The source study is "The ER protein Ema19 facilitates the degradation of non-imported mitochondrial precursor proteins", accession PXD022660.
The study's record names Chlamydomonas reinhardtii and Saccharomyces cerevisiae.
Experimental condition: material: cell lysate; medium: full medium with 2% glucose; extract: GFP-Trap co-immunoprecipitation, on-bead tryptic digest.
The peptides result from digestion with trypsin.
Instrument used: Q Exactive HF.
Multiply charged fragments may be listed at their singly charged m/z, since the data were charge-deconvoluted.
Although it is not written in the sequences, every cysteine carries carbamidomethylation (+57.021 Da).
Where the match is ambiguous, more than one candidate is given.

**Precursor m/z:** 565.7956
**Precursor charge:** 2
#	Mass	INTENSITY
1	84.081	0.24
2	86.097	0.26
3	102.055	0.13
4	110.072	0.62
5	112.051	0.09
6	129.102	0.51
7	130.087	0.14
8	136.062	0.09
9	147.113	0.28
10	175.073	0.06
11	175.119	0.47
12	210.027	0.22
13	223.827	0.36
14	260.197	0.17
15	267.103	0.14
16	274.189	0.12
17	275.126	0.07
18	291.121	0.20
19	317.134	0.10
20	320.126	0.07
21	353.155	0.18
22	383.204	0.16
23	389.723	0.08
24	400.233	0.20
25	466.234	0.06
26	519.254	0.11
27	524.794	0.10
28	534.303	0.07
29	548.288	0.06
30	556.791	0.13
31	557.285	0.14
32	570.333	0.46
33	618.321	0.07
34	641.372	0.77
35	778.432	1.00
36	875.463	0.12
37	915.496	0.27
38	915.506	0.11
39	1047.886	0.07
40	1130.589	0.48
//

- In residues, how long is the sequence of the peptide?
  Number of residues: 10.

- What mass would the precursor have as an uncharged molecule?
  1129.577 Da, i.e. (m/z − 1.00728) × 2.

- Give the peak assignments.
  175.12: y1 +R
400.23: y3 +PQ
570.33: y5 +GL
641.37: y6 +A
778.43: y7 +H
389.72: y7²⁺
915.50: y8 +H
353.16: b3 +NTH
383.20: y3-NH3
556.79: parent-H2O²⁺
557.29: parent-NH3²⁺
1130.59: parent
275.13: int(HH)
86.10: imm. L/I
110.07: imm. H

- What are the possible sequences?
  NTHHAGLPQR [0.99]